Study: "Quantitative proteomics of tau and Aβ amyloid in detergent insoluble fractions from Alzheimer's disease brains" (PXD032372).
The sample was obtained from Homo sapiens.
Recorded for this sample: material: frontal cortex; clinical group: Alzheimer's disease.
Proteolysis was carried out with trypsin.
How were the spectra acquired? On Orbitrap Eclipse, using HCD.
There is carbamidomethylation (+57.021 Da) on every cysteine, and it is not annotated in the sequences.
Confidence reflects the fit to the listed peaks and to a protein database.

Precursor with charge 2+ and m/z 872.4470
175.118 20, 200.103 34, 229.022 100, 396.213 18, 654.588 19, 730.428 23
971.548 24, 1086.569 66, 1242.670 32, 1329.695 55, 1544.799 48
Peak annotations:
m/z 175.12: y1 +R
m/z 971.55: y8
m/z 1086.57: y9 +D
m/z 1242.67: y11 +GV
m/z 1329.70: y12 +S
m/z 1544.80: y14 +SQ
m/z 200.10: b2 +AQ
Possible sequences: {"AQSQSGVDLQEDVLVR": "90%"}
PTMs: none
Elemental formula: C72H122N22O28
Calculated mass: 1742.8799 Da
Precursor error: -0.3 ppm
Intensity explained: 64%
Bonds covered: 6 of 15
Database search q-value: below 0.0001
Organism: Homo sapiens
Neutral mass: 1742.879 Da